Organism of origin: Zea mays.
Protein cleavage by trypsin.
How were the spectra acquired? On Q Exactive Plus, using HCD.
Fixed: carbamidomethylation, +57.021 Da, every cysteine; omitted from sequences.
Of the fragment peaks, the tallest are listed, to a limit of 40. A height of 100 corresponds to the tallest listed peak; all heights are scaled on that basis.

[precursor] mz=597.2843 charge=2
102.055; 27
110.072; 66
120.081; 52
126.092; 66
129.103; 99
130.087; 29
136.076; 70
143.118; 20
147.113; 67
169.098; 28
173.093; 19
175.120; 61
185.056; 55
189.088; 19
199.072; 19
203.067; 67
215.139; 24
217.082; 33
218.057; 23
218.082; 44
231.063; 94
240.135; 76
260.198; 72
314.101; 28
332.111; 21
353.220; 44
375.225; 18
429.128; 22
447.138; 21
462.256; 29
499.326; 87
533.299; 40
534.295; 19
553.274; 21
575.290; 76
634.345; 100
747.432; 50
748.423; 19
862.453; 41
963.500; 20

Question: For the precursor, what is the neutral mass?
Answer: M = (m/z − 1.00728) × 2 = 1192.554 Da.

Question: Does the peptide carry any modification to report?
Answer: Yes, it bears deamidation on N1.

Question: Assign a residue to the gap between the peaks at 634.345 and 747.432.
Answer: A residue mass of 113.084, that of leucine or isoleucine (L/I), matches the observed gap of 113.087.

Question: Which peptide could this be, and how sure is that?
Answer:
1. N[Deamidated]DTDLTASDLK	0.98

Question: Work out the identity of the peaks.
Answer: y1 = 147.113, y2 = 260.198, y3 = 375.225, y4 = 462.256, y5 = 533.299, y6 = 634.345, y7 = 747.432, y8 = 862.453, y9 = 963.500, b2 = 231.063, b3 = 332.111, b4 = 447.138, y1-18 = 129.103, y1-17 = 130.087, b3-18 = 314.101, b4-18 = 429.128, a2 = 203.067, int. TA = 173.093, int. DT-28 = 189.088, int. DT-18 = 199.072, int. LT = 215.139, int. DT = 217.082, y5 isotope = 534.295, y7 isotope = 748.423

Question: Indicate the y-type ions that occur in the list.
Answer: y1, y2, y3, y4, y5, y6, y7, y8 and y9.

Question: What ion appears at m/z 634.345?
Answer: The ion at m/z 634.345 is y6, corresponding to the last 6 residues (TASDLK), charge 1+.

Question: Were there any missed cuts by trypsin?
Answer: None.